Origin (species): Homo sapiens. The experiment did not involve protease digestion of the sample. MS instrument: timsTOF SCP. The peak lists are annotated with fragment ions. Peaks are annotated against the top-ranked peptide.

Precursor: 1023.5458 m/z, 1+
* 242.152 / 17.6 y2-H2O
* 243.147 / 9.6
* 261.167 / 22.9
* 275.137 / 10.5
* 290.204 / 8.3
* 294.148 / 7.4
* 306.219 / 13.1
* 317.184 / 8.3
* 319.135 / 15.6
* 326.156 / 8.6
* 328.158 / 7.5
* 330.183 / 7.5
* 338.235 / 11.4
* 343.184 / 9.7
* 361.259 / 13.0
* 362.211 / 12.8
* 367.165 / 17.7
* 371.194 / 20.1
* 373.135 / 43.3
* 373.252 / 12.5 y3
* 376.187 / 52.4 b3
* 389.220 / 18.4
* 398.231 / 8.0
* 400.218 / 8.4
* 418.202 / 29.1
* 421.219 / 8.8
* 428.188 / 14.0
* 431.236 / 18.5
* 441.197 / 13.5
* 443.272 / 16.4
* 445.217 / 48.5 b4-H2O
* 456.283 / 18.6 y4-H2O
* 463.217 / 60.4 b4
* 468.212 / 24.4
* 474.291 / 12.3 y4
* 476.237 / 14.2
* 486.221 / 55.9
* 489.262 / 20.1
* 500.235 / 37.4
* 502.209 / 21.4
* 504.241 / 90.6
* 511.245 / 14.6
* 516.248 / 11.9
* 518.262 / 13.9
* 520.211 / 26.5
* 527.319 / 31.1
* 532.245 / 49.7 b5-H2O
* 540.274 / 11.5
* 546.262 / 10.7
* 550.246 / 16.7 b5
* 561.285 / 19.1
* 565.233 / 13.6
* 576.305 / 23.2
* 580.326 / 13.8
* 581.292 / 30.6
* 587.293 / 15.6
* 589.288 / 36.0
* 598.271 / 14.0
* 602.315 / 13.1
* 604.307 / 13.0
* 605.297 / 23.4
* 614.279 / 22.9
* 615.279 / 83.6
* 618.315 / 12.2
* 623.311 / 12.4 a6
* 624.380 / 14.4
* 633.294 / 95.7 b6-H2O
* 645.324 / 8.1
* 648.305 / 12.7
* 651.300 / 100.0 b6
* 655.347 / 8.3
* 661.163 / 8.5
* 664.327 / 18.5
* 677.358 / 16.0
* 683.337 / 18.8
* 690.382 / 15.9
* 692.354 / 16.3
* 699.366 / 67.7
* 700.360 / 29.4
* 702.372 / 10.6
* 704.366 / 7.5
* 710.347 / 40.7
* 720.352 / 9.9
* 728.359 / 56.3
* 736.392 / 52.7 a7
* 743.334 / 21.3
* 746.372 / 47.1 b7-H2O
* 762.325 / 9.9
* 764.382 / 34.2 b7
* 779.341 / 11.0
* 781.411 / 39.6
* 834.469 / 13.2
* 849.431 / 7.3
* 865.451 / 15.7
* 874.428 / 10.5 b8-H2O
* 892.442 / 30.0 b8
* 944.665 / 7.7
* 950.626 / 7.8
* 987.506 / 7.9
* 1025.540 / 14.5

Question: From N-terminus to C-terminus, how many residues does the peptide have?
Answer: Peptide length = 9 residues.

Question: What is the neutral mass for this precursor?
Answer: That works out to 1022.539 Da: (m/z − 1.00728) × 1.

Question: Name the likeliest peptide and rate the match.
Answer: FLDSSTLQL
Probability correct: 99%

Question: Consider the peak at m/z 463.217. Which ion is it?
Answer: At m/z 463.217: b4, corresponding to the first 4 residues (FLDS), charge 1+.

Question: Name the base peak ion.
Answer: The ion observed at m/z 651.300 is b6. It represents the first 6 residues (FLDSST), charge 1+.

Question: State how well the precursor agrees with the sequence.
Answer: Taking 1023.5357 as the calculated m/z, the error equals +9.9 ppm.

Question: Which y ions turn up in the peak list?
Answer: y3 and y4.